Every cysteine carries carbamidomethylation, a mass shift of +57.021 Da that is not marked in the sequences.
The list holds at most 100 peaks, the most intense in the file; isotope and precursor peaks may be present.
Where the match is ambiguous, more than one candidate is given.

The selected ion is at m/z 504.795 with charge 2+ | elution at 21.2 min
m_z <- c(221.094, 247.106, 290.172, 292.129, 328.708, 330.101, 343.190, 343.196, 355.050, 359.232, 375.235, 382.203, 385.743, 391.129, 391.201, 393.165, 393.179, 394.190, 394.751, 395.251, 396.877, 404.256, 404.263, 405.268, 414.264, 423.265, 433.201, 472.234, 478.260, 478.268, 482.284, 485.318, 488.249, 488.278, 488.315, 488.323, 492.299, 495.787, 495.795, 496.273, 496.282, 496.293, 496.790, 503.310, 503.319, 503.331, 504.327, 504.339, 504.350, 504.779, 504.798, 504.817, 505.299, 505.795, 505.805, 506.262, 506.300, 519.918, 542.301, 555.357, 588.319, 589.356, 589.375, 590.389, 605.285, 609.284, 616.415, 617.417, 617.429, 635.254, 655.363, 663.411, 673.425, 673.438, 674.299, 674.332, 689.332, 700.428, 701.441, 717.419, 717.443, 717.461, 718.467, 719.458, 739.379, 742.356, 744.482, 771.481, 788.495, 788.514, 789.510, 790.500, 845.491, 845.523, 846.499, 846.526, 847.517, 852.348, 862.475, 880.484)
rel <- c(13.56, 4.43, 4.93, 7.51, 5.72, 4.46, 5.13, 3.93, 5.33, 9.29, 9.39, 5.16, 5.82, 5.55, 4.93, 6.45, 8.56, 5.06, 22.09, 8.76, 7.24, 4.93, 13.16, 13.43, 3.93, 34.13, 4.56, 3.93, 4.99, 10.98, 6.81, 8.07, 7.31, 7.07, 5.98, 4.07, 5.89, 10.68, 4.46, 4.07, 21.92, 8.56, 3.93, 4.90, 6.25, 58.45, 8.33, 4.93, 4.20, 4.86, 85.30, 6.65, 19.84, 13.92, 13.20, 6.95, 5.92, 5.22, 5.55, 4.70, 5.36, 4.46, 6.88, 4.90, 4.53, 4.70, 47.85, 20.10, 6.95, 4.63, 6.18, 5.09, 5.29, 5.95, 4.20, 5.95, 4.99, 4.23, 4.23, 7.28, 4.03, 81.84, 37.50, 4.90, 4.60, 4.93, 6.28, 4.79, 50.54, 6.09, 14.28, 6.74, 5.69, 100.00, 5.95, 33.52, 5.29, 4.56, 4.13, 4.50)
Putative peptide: YGATLVTRK 99%
Modifications: none
Elemental formula: C45H77N13O13
Intensity explained: 59%
From protein: Proteasome subunit alpha (NEF87_003031, A0ABY6HTK3)
Protein positions: 46-54
Species: Candidatus Lokiarchaeum
Precursor neutral mass: 1007.575 Da
Annotated peaks: 221.094 (b2), 292.129 (b3), 343.196 (GATL internal), 359.232 (y6^2), 385.743 (y7-H2O^2), 393.179 (b4), 394.751 (y7^2), 395.251 (y7^2 isotope), 404.263 (y3), 414.264 (y8-H2O^2), 423.265 (y8^2), 485.318 (y4-H2O), 488.249 (b5-H2O), 495.787 (precursor-H2O^2), 496.282 (precursor-NH3^2), 504.798 (precursor^2), 505.299 (precursor^2 isotope), 505.805 (precursor^2 2nd isotope), 616.415 (y5), 617.417 (y5 isotope), 700.428 (y6-NH3), 717.461 (y6), 718.467 (y6 isotope), 771.481 (y7-NH3), 788.495 (y7), 845.523 (y8), 846.526 (y8 isotope), 862.475 (b8)

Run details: The sample was prepared from Candidatus Lokiarchaeum ossiferum. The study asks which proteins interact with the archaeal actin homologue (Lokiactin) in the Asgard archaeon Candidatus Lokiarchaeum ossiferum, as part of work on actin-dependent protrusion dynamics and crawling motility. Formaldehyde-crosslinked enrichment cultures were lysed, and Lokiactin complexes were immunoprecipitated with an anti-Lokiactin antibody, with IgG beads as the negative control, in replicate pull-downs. Sample conditions: material: formaldehyde-crosslinked cell lysate; treatment: IgG beads (control); extract: immunoprecipitation, on-bead digest. For digestion, trypsin was used. MS/MS acquired on timsTOF HT.